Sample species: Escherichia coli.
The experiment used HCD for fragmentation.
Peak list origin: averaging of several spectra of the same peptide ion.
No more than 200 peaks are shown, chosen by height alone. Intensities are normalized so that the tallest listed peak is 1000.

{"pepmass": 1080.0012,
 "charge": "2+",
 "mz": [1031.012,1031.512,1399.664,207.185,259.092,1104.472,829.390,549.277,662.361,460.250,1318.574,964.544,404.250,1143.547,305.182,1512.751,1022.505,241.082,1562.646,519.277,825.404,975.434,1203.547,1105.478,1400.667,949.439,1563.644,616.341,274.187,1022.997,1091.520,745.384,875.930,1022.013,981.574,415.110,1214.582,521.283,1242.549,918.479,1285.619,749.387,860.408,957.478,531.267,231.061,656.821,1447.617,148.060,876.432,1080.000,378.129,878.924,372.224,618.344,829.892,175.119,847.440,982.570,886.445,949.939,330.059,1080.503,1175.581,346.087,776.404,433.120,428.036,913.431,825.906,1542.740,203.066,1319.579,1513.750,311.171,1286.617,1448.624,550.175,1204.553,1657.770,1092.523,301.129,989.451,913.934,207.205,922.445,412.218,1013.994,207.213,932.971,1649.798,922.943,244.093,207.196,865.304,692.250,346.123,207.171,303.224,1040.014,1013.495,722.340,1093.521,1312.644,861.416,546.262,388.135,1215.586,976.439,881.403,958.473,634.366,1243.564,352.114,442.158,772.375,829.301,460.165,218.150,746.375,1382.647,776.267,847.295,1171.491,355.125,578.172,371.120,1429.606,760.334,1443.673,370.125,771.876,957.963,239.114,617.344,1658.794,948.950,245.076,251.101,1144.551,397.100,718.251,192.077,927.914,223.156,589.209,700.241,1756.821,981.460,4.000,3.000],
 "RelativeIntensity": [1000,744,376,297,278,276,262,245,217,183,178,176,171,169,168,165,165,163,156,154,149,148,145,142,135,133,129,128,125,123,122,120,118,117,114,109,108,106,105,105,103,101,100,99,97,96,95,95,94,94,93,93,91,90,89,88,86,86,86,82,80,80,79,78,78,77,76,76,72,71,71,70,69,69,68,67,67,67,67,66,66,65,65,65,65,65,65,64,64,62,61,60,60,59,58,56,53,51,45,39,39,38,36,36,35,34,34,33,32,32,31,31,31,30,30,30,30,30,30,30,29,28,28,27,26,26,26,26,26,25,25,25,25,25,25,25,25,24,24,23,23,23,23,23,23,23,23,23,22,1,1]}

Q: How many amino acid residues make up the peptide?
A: 20 amino acid residues.

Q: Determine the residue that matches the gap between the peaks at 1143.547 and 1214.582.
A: A residue mass of 71.037, that of alanine (A), matches the observed gap of 71.035.

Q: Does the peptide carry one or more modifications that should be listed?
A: Modified: yes (phosphorylation on S1).

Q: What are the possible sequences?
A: {"S(ph)QLTHINAAGEAHMVDVSAK": "confident, 98%"}

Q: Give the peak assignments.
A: 218.150 is y2; 239.114 is internal-TH; 305.182 is y3; 311.171 is b3-H3PO4; 404.250 is y4; 412.218 is b4-H3PO4; 519.277 is y5; 549.277 is b5-H3PO4; 618.344 is y6; 656.821 is b13-H3PO4(2+); 662.361 is b6-H3PO4; 722.340 is b14-H3PO4(2+); 749.387 is y7; 760.334 is b6; 771.876 is b15-H3PO4(2+); 772.375 is b15-H3PO4(2+) 13C; 776.404 is b7-H3PO4; 825.404 is y16(2+); 825.906 is y16(2+) 13C; 829.390 is b16-H3PO4(2+); 829.892 is b16-H3PO4(2+) 13C; 847.440 is b8-H3PO4; 875.930 is y17(2+); 876.432 is y17(2+) 13C; 878.924 is b17-H3PO4(2+); 886.445 is y8; 918.479 is b9-H3PO4; 922.445 is b18-H3PO4(2+); 922.943 is b18-H3PO4(2+) 13C; 927.914 is b17(2+); 957.478 is y9; 957.963 is b19-H3PO4(2+); 958.473 is b19-H3PO4(2+) 13C; 1031.012 is precursor-H3PO4(2+); 1031.512 is precursor-H3PO4(2+) 13C; 1080.000 is precursor(2+); 1080.503 is precursor(2+) 13C; 1143.547 is y11; 1144.551 is y11 13C; 1175.581 is b12-H3PO4; 1214.582 is y12; 1215.586 is y12 13C; 1285.619 is y13; 1286.617 is y13 13C; 1312.644 is b13-H3PO4; 1382.647 is y14-NH3; 1399.664 is y14; 1400.667 is y14 13C; 1443.673 is b14-H3PO4; 1512.751 is y15; 1513.750 is y15 13C; 1542.740 is b15-H3PO4; 1649.798 is y16; 1657.770 is b16-H3PO4; 1658.794 is b16-H3PO4 13C

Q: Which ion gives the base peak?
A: That peak, m/z 1031.012, is precursor-H3PO4(2+): the whole peptide after loss of phosphoric acid.

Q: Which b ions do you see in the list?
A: b6 and b17.

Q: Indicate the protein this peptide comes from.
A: Cyclic pyranopterin monophosphate synthase (moaC, P0A738), residues 2 to 21.

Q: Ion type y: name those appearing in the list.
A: y2, y3, y4, y5, y6, y7, y8, y9, y11, y12, y13, y14, y15, y16 and y17.